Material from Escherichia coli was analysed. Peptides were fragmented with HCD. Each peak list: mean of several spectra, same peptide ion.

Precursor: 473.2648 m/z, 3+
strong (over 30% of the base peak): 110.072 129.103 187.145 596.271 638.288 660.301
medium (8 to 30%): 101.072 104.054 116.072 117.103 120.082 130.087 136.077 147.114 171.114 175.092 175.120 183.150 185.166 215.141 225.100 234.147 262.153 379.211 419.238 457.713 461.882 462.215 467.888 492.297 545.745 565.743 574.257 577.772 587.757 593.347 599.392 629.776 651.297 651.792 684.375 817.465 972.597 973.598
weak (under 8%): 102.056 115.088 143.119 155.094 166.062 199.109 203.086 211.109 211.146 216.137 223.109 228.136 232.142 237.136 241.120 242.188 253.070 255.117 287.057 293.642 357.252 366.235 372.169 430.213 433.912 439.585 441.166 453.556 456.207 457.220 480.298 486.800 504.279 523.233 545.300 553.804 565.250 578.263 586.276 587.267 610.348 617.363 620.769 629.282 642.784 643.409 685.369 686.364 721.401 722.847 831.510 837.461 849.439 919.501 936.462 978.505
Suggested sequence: TPLKEQQTIFGR - good, 90%
Explained intensity: 12%
Bonds covered: 10 of 11
Protein match: Deferrochelatase (efeB, P31545)
Peak annotations: y1 +R = 175.12 | y2 +G = 232.14 | y3 +F = 379.21 | y4 +I = 492.30 | y5 +T = 593.35 | y6 +Q = 721.40 | y8 +EQ = 978.51 | y9++ +K = 553.80 | y10++ +L = 610.35 | y11+++ +P = 439.59 | b2 +TP = 199.11 | a2 = 171.11 | imm. Q = 101.07 | imm. E = 102.06 | imm. F = 120.08